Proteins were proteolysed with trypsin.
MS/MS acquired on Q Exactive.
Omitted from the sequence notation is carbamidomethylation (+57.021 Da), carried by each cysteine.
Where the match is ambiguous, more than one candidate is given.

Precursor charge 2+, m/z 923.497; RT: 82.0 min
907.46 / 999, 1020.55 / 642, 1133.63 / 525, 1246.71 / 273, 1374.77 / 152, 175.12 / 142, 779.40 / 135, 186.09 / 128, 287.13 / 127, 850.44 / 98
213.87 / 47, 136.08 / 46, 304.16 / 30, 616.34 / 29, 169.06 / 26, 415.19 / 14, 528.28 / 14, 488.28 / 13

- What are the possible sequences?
  1. GQTGQQLLIGAYQALER (0.99)

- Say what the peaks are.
  175.12: y1+ | 304.16: y2+ | 488.28: y4+ | 616.34: y5+ | 779.40: y6+ | 850.44: y7+ | 907.46: y8+ | 1020.55: y9+ | 1133.63: y10+ | 1246.71: y11+ | 1374.77: y12+ | 186.09: b2+ | 287.13: b3+ | 169.06: b2-NH3+ | 415.19: int. QTGQ | 136.08: immonium Y